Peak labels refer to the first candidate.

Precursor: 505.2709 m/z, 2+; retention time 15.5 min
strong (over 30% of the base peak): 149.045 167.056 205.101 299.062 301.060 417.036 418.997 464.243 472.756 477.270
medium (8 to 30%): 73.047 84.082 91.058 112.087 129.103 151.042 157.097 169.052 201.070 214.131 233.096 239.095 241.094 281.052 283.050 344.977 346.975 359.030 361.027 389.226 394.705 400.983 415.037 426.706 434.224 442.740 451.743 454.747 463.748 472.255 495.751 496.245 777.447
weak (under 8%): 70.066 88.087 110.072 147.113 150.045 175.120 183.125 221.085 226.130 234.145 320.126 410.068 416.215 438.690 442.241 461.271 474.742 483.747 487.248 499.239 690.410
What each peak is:
immonium K-NH3 84.082
y1-H2O 129.103
y1 147.113
a2 205.101
b2 233.096
y2 234.145
b3 320.126
y7^2 389.226
y8^2 454.747
y6 690.410
y7 777.447
Matches:
- TMSAKEKSK [fairly confident, 90%]
Error: -0.1 ppm; Share of listed intensity explained: 13%; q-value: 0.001; Organism: Mus musculus

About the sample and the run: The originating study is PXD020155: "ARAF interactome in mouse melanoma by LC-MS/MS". Sample source (organism): Mus musculus. Conditions of this sample: strain: NRAS-mutated mouse melanoma cells; material: cultured melanoma cells; medium: HAM F-12 with 10% fetal bovine serum; extract: anti-ARAF immunoprecipitation, on-bead tryptic digest. The sample was digested using trypsin. The mass spectrometer used was Q Exactive HF-X, with HCD as the fragmentation method.